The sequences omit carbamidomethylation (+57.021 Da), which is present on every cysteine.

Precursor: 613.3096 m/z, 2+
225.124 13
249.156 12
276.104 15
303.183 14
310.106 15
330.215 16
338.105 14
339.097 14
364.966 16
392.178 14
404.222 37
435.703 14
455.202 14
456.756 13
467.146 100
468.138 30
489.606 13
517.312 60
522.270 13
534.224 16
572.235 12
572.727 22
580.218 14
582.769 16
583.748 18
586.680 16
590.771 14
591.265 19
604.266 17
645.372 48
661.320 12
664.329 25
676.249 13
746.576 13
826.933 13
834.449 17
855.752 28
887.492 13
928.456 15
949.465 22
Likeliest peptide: YLDGLTAERTS (uncertain)
Assignments:
| m/z | ion |
|---|---|
| 664.329 | y6+ |
| 949.465 | y9+ |
| 392.178 | b3+ |
| 249.156 | a2+ |

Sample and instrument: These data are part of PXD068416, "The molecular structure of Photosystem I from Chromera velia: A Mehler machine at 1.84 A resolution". The sample was prepared from Chromera velia. The sample: extract: in-gel tryptic digest. Proteins were subjected to digestion with trypsin. Measured on timsTOF SCP.